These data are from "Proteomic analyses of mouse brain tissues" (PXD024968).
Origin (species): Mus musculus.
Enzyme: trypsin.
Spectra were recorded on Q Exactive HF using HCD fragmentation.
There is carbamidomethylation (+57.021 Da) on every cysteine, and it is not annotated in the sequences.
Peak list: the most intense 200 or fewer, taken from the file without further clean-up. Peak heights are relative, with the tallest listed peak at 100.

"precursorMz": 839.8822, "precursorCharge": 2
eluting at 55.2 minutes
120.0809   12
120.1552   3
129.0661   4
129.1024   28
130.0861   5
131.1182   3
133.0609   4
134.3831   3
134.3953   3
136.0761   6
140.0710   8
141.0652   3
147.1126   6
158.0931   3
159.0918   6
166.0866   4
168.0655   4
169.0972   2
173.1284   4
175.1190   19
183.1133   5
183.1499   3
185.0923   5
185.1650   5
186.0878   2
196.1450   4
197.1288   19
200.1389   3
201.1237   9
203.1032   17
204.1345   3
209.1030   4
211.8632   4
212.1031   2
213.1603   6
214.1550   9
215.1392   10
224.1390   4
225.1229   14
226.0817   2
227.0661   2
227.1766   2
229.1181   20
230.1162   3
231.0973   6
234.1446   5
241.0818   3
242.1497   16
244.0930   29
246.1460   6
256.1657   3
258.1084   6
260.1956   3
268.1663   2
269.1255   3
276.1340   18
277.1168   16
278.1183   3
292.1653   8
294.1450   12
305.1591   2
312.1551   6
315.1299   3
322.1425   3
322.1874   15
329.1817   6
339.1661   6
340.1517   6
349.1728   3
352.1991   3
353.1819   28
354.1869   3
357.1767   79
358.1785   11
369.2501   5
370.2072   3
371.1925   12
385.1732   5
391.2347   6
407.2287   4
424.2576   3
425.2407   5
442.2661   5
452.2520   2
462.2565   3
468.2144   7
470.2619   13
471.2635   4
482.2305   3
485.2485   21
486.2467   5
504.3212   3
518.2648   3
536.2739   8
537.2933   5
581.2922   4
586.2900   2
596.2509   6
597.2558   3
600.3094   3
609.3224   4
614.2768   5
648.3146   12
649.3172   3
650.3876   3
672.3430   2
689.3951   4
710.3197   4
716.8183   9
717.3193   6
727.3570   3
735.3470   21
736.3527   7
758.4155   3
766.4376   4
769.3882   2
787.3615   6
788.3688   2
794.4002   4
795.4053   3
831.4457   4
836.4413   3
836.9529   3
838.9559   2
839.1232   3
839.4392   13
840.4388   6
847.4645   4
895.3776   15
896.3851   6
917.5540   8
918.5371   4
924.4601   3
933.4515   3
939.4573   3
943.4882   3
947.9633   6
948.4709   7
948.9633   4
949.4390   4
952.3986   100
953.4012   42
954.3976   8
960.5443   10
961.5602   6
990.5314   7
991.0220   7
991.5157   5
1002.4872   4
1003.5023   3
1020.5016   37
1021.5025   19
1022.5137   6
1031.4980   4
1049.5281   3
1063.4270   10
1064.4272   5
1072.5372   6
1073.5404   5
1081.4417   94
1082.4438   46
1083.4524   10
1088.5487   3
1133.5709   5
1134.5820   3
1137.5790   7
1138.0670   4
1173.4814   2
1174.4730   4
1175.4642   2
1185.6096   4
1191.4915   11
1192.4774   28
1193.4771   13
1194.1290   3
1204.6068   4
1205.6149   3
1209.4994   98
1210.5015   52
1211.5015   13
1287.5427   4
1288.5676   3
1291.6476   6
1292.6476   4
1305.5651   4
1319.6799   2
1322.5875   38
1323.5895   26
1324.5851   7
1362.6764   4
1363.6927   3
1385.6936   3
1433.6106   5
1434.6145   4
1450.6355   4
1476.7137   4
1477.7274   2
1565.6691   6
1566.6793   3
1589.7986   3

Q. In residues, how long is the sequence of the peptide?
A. 13 residues long.

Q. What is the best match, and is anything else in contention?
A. IDQLQEGCSYYFR
Confidence: confident
Next best: none close

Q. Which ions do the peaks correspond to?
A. {"120.0809": "F immonium", "136.0761": "Y immonium", "158.0931": "y1-NH3", "175.1190": "y1", "201.1237": "a2", "214.1550": "internal QL-CO", "229.1181": "b2", "242.1497": "internal QL", "244.0930": "internal DQ", "258.1084": "internal QE", "305.1591": "y2-NH3", "315.1299": "internal QEG", "322.1874": "y2", "329.1817": "a3", "339.1661": "b3-H2O", "340.1517": "b3-NH3", "353.1819": "internal LQE-H2O", "354.1869": "internal LQE-H2O iso1", "357.1767": "b3", "358.1785": "b3 iso1", "370.2072": "internal QLQ", "371.1925": "internal LQE", "442.2661": "a4", "452.2520": "b4-H2O", "470.2619": "b4", "471.2635": "b4 iso1", "485.2485": "y3", "581.2922": "b5-NH3", "596.2509": "y9-H2O²⁺", "648.3146": "y4", "649.3172": "y4 iso1", "716.8183": "y11-H2O²⁺", "717.3193": "y11-H2O²⁺ iso1", "727.3570": "b6", "735.3470": "y5", "736.3527": "y5 iso1", "895.3776": "y6", "896.3851": "y6 iso1", "952.3986": "y7", "953.4012": "y7 iso1", "954.3976": "y7 iso2", "1063.4270": "y8-H2O", "1064.4272": "y8-H2O iso1", "1081.4417": "y8", "1082.4438": "y8 iso1", "1083.4524": "y8 iso2", "1191.4915": "y9-H2O", "1192.4774": "y9-NH3", "1193.4771": "y9-NH3 iso1", "1209.4994": "y9", "1210.5015": "y9 iso1", "1211.5015": "y9 iso2", "1305.5651": "y10-NH3", "1322.5875": "y10", "1323.5895": "y10 iso1", "1324.5851": "y10 iso2", "1433.6106": "y11-NH3", "1434.6145": "y11-NH3 iso1", "1450.6355": "y11", "1565.6691": "y12", "1566.6793": "y12 iso1"}

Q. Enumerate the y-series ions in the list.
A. y1, y2, y3, y4, y5, y6, y7, y8, y9, y10, y11 and y12.

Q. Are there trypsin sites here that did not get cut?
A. Missed cleavages: none.

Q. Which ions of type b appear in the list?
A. b2, b3, b4 and b6.